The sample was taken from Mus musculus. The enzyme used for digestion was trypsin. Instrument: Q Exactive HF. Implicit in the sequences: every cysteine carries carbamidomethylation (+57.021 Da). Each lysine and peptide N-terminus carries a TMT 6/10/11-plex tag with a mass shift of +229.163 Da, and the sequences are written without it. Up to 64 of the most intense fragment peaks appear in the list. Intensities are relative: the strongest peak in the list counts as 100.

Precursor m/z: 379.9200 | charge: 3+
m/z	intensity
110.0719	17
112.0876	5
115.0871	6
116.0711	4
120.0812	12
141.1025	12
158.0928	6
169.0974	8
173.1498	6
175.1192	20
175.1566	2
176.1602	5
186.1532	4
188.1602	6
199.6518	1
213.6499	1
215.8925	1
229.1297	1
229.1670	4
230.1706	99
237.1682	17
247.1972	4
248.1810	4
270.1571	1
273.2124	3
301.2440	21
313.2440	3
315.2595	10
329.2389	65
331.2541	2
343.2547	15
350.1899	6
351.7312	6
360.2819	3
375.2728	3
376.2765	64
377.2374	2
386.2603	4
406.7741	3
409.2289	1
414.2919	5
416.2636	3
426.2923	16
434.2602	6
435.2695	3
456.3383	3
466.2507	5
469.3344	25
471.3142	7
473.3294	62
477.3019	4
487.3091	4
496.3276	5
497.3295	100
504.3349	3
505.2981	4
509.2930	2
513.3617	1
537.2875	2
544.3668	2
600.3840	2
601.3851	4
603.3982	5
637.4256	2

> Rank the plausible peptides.
VPAPAPK (98%)

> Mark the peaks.
- b3+, 497.3295
- intact tag, 230.1706
- b1+, 329.2389
- y1+, 376.2765
- y2+, 473.3294
- a3+, 469.3344
- a1+, 301.2440
- y2++, 237.1682
- b2+, 426.2923
- int. PA-CO, 141.1025
- int. PA, 169.0974
- y3+, 544.3668

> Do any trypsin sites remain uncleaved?
No.

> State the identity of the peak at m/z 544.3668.
Ion: y3+. m/z: 544.3668. Corresponds to the last 3 residues (APK), charge 1+.

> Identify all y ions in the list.
y1, y2 and y3.